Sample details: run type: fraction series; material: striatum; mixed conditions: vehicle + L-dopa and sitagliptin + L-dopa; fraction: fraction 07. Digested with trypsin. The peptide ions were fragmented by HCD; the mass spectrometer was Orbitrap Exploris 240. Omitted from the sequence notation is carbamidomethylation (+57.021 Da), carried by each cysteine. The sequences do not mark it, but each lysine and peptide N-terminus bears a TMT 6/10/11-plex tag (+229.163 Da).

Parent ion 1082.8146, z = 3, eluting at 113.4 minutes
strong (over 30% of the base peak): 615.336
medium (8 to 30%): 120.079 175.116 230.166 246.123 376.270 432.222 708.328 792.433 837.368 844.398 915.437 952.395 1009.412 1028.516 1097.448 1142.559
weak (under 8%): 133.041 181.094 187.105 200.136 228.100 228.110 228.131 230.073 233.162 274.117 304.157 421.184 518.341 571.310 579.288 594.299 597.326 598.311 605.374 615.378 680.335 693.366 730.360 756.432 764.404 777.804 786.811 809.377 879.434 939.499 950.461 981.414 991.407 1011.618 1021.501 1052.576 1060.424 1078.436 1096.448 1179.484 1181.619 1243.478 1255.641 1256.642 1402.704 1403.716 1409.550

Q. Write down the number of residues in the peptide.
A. 26 residues in total.

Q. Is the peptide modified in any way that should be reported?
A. Yes, deamidation on N6 and oxidation on M9.

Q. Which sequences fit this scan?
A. SDFEEN[+0.9840]GSM[+15.9949]DNVCLFLNLANDPTIER
Probability correct: 99%

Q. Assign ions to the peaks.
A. 120.08 (immonium F); 133.04 (immonium C(cam)); 175.12 (y1); 200.14 (internal-LN-CO); 228.13 (internal-LN); 230.07 (internal-DN); 230.17 (intact tag); 246.12 (internal-CL-CO); 274.12 (internal-CL); 304.16 (y2); 421.18 (internal-CLF); 432.22 (b2); 579.29 (b3); 597.33 (y5-H2O); 598.31 (y5-NH3); 615.34 (y5); 680.34 (a4); 708.33 (b4); 730.36 (y6); 809.38 (a5); 837.37 (b5); 844.40 (y7); 879.43 (y15-NH3^2); 915.44 (y8); 952.40 (b6); 981.41 (a7); 991.41 (b7-H2O); 1009.41 (b7); 1028.52 (y9); 1078.44 (b8-H2O); 1096.45 (b8); 1142.56 (y10); 1179.48 (b9-CH4SO); 1243.48 (b9); 1255.64 (y11); 1256.64 (y11 isotope); 1402.70 (y12); 1403.72 (y12 isotope)

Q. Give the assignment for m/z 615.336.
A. m/z 615.336 is identified as y5, representing the last 5 residues (PTIER), charge 1+.

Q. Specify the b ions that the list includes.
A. b2, b3, b4, b5, b6, b7, b8 and b9.

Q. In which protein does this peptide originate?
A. V-type proton ATPase subunit B, brain isoform (Atp6v1b2, P62814), residues 246 to 271.

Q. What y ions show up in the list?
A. y1, y2, y5, y6, y7, y8, y9, y10, y11 and y12.